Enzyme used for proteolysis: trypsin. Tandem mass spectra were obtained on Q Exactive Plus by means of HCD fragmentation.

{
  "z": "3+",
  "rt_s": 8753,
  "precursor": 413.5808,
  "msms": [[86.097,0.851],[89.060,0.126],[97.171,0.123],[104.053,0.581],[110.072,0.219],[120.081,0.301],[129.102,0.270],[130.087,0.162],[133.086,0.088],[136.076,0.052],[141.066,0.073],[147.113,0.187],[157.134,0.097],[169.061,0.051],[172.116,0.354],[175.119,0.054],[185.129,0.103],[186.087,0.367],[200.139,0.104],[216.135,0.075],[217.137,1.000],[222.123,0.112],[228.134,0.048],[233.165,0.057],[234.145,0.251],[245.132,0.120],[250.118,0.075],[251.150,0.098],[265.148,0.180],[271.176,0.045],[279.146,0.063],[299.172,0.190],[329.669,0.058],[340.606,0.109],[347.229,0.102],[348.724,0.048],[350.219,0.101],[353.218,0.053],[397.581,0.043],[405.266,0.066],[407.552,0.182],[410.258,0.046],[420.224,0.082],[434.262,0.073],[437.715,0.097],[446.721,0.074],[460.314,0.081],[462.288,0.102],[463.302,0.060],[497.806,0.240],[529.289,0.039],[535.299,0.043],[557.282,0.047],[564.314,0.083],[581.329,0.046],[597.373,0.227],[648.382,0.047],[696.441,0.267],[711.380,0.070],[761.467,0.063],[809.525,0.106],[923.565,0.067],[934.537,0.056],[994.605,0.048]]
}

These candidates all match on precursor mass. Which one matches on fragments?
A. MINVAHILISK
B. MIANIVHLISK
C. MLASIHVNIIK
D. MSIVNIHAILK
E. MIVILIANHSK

(B)

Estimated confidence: almost certain, 99%
Annotated peaks: 86.10 -> immonium L/I, 104.05 -> immonium M, 110.07 -> immonium H, 129.10 -> y1-H2O, 130.09 -> y1-NH3, 147.11 -> y1, 157.13 -> internal-IA-CO, 185.13 -> internal-IA, 186.09 -> internal-AN, 200.14 -> internal-NI-CO, 216.14 -> y2-H2O, 217.14 -> a2, 228.13 -> internal-NI, 234.15 -> y2, 245.13 -> b2, 251.15 -> internal-HL, 299.17 -> internal-IAN, 347.23 -> y3, 348.72 -> y6 2+, 350.22 -> internal-IVH, 405.27 -> y7 2+, 460.31 -> y4, 462.29 -> y8 2+, 463.30 -> internal-IVHL, 497.81 -> y9 2+, 597.37 -> y5, 696.44 -> y6, 809.53 -> y7, 923.57 -> y8, 994.61 -> y9